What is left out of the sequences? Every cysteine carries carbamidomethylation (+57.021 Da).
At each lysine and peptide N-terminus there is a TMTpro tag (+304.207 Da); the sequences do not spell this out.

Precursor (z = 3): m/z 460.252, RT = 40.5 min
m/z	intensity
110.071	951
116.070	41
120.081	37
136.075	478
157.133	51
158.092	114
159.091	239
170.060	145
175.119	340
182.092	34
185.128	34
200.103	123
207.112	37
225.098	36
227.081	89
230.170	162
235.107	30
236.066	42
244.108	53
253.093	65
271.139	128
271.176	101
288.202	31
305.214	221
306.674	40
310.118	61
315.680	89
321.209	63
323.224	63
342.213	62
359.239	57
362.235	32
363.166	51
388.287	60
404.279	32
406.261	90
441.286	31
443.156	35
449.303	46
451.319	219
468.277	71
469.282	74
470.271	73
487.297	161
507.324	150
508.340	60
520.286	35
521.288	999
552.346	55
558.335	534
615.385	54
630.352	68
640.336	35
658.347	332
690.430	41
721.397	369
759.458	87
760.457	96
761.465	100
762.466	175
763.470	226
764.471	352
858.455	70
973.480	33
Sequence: TDHYAQALR
Conf.: secure
Theoretical neutral mass: 1377.7326 Da
Backbone bonds with an ion: 8 of 8
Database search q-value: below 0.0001
Source protein: Protein arginine N-methyltransferase 7 (Prmt7, Q922X9)
Protein's organism: Mus musculus
Precursor neutral mass: 1377.734 Da
Residues whose order the peaks leave open: none
Fragment matches: b2 at 521.288, immonium H at 110.071, y5 at 558.335, immonium Y at 136.075, y6 at 721.397, y1 at 175.119, b3 at 658.347, cleaved tag at 305.214, y4 at 487.297, int AQA at 271.139, int AQ at 200.103, y1-17 at 158.092, y2-17 at 271.176, b1 at 406.261, y4-17 at 470.271, y7 at 858.455, a3 at 630.352, int DH at 253.093, y3-17 at 342.213, y3 at 359.239, int AL-28 at 157.133, int YAQ at 363.166, int YA-28 at 207.112, int DH-28 at 225.098, b3-18 at 640.336, int AL at 185.128, y8 at 973.480, y2 at 288.202, int YA at 235.107

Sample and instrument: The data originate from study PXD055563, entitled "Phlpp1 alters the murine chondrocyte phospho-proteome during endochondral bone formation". Sample origin: Mus musculus. The sample: material: chondrocytes; extract: total protein (unenriched); fraction: 09. The protease used was trypsin. Note that the instrument was Orbitrap Fusion Lumos.